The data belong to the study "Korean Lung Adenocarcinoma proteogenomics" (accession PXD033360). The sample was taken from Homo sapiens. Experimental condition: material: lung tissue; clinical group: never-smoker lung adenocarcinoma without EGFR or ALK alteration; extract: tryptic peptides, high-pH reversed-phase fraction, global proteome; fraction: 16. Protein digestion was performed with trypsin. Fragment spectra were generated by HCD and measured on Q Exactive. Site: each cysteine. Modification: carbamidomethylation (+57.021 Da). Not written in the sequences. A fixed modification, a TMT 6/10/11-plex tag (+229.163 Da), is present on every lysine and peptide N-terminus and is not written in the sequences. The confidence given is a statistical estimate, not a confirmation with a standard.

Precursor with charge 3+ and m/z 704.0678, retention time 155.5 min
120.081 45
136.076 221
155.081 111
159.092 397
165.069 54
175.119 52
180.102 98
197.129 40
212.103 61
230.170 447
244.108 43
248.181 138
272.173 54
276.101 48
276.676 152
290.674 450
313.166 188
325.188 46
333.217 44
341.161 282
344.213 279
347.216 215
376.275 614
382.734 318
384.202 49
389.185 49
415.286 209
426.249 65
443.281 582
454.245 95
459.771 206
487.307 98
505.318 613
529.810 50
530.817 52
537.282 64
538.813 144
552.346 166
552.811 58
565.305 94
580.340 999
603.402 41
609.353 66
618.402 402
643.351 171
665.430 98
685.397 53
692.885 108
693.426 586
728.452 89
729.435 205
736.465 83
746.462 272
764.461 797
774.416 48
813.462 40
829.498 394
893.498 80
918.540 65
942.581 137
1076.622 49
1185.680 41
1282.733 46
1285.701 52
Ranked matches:
- NVHLAPGWLM[Oxidation]QLEK | very strong
Modified residues: oxidation on M10; Theoretical neutral mass: 2109.1811 Da; Precursor error: +0.2 ppm; Backbone bonds with an ion: 12 of 13; Protein: Cytoplasmic dynein 1 heavy chain 1 (DYNC1H1, Q14204); Organism: Homo sapiens; Neutral mass: 2109.182 Da
Peaks accounted for: 155.081 = PG internal; 159.092 = imm W; 230.170 = cleaved tag; 244.108 = GW internal; 276.101 = M[Oxidation]Q internal; 290.674 = b3²⁺; 341.161 = PGW internal; 344.213 = b1; 347.216 = b4²⁺; 376.275 = y1; 382.734 = b5²⁺; 389.185 = LM[Oxidation]Q internal; 415.286 = a2; 443.281 = b2; 454.245 = PGWL internal; 459.771 = b7²⁺; 487.307 = y2-H2O; 505.318 = y2; 552.346 = a3; 552.811 = b8²⁺; 580.340 = b3; 609.353 = b9²⁺; 618.402 = y3; 665.430 = a4; 693.426 = b4; 728.452 = y4-H2O; 729.435 = y4-NH3; 736.465 = a5; 746.462 = y4; 764.461 = b5; 829.498 = y5-CH4SO; 893.498 = y5; 918.540 = b7; 942.581 = y6-CH4SO; 1185.680 = y8-CH4SO; 1282.733 = y9-CH4SO